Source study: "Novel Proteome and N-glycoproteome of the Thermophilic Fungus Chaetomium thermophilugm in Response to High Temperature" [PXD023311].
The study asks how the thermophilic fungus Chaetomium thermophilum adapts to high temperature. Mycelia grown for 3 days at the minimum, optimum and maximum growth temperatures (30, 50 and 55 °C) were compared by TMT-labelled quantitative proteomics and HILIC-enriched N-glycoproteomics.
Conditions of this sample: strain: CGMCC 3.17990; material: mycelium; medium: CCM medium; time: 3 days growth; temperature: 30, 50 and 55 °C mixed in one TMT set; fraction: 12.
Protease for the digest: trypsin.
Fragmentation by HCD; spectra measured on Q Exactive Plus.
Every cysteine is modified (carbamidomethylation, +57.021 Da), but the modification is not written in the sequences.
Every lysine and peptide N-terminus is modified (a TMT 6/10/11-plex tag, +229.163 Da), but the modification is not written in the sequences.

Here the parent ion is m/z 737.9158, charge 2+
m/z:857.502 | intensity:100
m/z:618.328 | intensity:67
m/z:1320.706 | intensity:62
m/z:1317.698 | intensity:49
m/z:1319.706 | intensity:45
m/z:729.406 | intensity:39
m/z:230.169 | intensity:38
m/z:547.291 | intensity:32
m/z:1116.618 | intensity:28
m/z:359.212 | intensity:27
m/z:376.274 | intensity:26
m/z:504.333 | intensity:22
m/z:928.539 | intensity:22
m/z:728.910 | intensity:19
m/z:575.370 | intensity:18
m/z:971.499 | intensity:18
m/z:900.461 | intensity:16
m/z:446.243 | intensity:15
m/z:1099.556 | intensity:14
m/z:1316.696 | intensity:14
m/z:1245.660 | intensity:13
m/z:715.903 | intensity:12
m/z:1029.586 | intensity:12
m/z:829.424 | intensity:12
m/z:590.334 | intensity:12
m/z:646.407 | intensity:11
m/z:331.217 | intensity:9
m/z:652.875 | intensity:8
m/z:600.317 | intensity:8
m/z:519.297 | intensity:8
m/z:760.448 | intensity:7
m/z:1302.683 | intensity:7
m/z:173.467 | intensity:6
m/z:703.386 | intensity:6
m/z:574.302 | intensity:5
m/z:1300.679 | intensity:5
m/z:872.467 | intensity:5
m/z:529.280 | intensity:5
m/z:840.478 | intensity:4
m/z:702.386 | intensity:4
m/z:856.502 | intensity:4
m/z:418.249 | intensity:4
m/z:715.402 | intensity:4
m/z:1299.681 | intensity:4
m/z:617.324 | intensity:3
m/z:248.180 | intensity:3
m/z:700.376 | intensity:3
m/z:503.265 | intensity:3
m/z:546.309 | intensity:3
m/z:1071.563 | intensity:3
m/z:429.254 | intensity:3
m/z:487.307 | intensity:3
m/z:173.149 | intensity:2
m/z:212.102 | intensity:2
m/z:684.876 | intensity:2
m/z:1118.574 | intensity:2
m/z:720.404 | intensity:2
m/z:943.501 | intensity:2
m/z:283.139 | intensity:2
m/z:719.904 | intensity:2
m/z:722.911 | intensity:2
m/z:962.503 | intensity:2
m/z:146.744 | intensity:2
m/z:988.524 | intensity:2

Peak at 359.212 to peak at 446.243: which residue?
The step is 87.031; serine (S) has residue mass 87.032 and matches it.

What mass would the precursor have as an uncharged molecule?
First m/z − 1.00728, then × 2: 1473.817 Da.

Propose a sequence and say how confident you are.
* ESQQTPAQK (98%)

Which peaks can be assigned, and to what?
376.274: y1 +K, 504.333: y2 +Q, 575.370: y3 +A, 1029.586: y7, 1116.618: y8 +S, 359.212: b1 +E, 446.243: b2 +S, 574.302: b3 +Q, 900.461: b6 +QTP, 971.499: b7 +A, 1099.556: b8 +Q, 487.307: y2-NH3, 331.217: a1, 418.249: a2, 546.309: a3, 872.467: a6, 943.501: a7, 1071.563: a8, 728.910: precursor-H2O²⁺, 729.406: precursor-NH3²⁺, 230.169: whole tag

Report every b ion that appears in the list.
b1, b2, b3, b6, b7 and b8.

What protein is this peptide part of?
Proteophosphoglycan 5 (CTHT_0023600, G0S502, Chaetomium thermophilum), residues 2 to 10.

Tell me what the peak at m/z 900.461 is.
m/z 900.461 corresponds to b6, i.e. the first 6 residues (ESQQTP), charge 1+.

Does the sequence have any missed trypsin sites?
None were missed.